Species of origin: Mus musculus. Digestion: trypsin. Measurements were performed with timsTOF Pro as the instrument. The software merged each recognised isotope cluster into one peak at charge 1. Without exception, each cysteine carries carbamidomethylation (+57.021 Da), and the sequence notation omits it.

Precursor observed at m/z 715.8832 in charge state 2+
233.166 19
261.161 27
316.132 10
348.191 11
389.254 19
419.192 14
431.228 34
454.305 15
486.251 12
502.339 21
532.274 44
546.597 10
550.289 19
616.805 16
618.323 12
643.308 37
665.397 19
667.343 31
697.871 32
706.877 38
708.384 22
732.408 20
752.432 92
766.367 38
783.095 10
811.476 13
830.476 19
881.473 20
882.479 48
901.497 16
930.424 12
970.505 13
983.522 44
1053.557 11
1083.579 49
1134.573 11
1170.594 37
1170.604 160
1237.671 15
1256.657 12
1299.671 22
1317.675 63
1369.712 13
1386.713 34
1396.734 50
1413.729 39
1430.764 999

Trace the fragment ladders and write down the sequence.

The uncharged mass of the precursor at m/z 715.8832 (2+) is 1429.752 Da.

Take water plus a proton (19.018) as the start and read the y series from the C-terminus:
y(n) 389.254: +370.236 = a stretch of undetermined residues
y(n) 502.339: +113.085 = L/I
y(n) 665.397: +163.058 = Y
y(n) 752.432: +87.035 = S
y(n) 881.473: +129.041 = E
y(n) 1083.579: +202.106 = perhaps T + T
y(n) 1170.604: +87.025 = S
y(n) 1317.675: +147.071 = F
Final y -> MH+: 113.08 = L/I

b series, N-terminal end first, starting from the mass of a proton (1.007):
b2 261.161: +260.154 = a gap, perhaps F + L/I
b3 348.191: +87.030 = S
b5 550.289: +202.098 = perhaps T + T
b7 766.367: +216.078 = a gap, perhaps D + T, or E + S
b(n) 1256.657: +490.290 = a stretch of undetermined residues
Delta mass, final b ion to full peptide (MH+ minus water): 156.09 = R

b 1256.657 plus y 389.254 differs from the neutral mass plus two protons by 214.14 = a gap, perhaps L/I + T

So far the sequence reads LFS<202.098>ESYL<214.14>R, with masses in place of the unread parts. L = Leu or Ile.

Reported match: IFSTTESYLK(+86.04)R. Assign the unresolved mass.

TT weighs 202.095, for the gap of 202.098.
K(+86.04) weighs 214.132, for the gap of 214.14.
Peptide mass: 1429.745 Da (calculated).

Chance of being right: 90%
Marked peaks:
* 389.254 = y2
* 502.339 = y3
* 665.397 = y4
* 752.432 = y5
* 881.473 = y6
* 1083.579 = y8
* 1170.604 = y9
* 1317.675 = y10
* 261.161 = b2
* 348.191 = b3
* 550.289 = b5
* 766.367 = b7
* 1256.657 = b10
* 1299.671 = y10-H2O
* 431.228 = b4-H2O
* 532.274 = b5-H2O
* 233.166 = a2
* 706.877 = parent-H2O^2+
* 1430.764 = parent